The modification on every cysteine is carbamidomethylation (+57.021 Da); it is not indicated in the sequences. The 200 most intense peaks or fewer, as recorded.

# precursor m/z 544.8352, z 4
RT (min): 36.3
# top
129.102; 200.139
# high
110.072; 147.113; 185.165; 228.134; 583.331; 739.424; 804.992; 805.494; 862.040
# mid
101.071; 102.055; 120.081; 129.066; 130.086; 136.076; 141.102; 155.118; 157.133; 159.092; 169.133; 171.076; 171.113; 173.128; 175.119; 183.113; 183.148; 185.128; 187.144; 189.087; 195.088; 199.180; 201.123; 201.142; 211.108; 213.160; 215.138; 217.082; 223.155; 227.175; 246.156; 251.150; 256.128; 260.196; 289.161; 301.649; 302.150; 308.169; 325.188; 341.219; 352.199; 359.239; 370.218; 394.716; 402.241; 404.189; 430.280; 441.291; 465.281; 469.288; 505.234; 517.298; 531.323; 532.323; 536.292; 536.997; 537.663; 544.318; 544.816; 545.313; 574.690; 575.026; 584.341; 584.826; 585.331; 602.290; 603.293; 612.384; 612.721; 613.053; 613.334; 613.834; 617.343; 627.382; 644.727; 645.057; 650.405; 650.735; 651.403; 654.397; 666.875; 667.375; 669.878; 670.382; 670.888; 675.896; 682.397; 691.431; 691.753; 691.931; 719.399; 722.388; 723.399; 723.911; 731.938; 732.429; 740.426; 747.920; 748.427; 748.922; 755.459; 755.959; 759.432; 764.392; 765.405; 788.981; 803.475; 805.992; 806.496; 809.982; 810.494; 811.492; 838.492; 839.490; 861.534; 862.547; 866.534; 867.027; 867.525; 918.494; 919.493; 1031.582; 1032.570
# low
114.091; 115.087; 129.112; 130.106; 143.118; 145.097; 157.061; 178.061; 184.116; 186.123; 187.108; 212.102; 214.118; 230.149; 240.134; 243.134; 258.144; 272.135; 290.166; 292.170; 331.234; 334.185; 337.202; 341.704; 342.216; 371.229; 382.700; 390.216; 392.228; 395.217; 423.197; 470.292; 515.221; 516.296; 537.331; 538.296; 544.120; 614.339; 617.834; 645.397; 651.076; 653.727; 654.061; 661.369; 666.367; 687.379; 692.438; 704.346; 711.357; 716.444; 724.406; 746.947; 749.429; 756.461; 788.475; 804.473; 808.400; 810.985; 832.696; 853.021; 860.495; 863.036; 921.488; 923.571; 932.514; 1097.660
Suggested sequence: NINLIVQKRPEILKQEIK
Match confidence: 99%
Could also be: nothing close
Theoretical neutral mass: 2175.3103 Da; Matched intensity: 32%; Bonds covered: 11 of 17; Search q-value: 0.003; Protein match: AP-2 complex subunit beta (AP2B1, P63010); Protein's organism: Homo sapiens; Order not fixed by the main ion series: N1-I2, P10-K14, Q15-E16
Peak identities: 147.113 y1; 260.196 y2; 517.298 y4; 1097.660 y9; 627.382 y10(2+); 691.431 y11(2+); 755.459 y12(2+); 804.992 y13(2+); 536.997 y13(3+); 861.534 y14(2+); 574.690 y14(3+); 612.384 y15(3+); 650.405 y16(3+); 228.134 b2; 923.571 b8; 129.102 y1-H2O; 130.086 y1-NH3; 371.229 y3-H2O; 746.947 y12-NH3(2+); 853.021 y14-NH3(2+); 211.108 b2-NH3; 200.139 a2; 341.219 INL internal; 101.071 imm. Q; 102.055 imm. E; 129.112 imm. R; 130.106 y1-H2O 13C; 201.142 a2 13C; 537.331 y13(3+) 13C; 537.663 y13(3+) 13C2; 575.026 y14(3+) 13C; 612.721 y15(3+) 13C; 613.053 y15(3+) 13C2; 650.735 y16(3+) 13C; 691.931 y11(2+) 13C; 692.438 y11(2+) 13C2; 755.959 y12(2+) 13C; 756.461 y12(2+) 13C2; 805.494 y13(2+) 13C; 805.992 y13(2+) 13C2; 806.496 y13(2+) 13C3; 862.040 y14(2+) 13C; 862.547 y14(2+) 13C2

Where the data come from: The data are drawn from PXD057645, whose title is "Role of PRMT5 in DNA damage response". The biological source of the sample is Homo sapiens. Recorded for this sample: treatment: untreated. Proteolytic enzyme: trypsin. Instrument = Orbitrap Exploris 240; fragmentation = HCD.